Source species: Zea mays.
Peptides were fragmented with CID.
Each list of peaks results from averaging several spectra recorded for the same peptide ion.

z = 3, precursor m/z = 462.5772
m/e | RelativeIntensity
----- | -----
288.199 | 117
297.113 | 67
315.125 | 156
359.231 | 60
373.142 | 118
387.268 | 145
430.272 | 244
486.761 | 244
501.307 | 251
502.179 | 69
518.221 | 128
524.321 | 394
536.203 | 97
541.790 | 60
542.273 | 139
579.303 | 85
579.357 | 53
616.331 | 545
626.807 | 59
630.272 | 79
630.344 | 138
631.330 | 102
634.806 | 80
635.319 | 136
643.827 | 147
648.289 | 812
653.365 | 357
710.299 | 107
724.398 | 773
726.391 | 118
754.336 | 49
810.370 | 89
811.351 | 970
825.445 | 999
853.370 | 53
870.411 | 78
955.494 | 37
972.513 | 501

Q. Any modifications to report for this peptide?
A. None.

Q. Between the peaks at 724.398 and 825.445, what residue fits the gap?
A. Gap 101.047: threonine (T), residue mass 101.048.

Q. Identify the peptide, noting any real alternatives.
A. VEGQFTAEHVIR, confident

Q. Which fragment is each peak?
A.
- y(2), 288.199
- y(3), 387.268
- y(4), 524.321
- y(5), 653.365
- y(6), 724.398
- y(7), 825.445
- y(8), 972.513
- y(8) 2+, 486.761
- y(10) 2+, 579.303
- y(11) 2+, 643.827
- y(8)-NH3, 955.494
- y(9)-H2O 2+, 541.790
- y(9)-NH3 2+, 542.273
- y(11)-H2O 2+, 634.806
- y(11)-NH3 2+, 635.319
- internal EGQ-H2O, 297.113
- internal EGQ, 315.125

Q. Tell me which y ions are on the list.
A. y2, y3, y4, y5, y6, y7, y8, y10 and y11.

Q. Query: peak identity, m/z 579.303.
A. The identity of the m/z 579.303 peak is y(10) 2+: the last 10 residues (GQFTAEHVIR), charge 2+.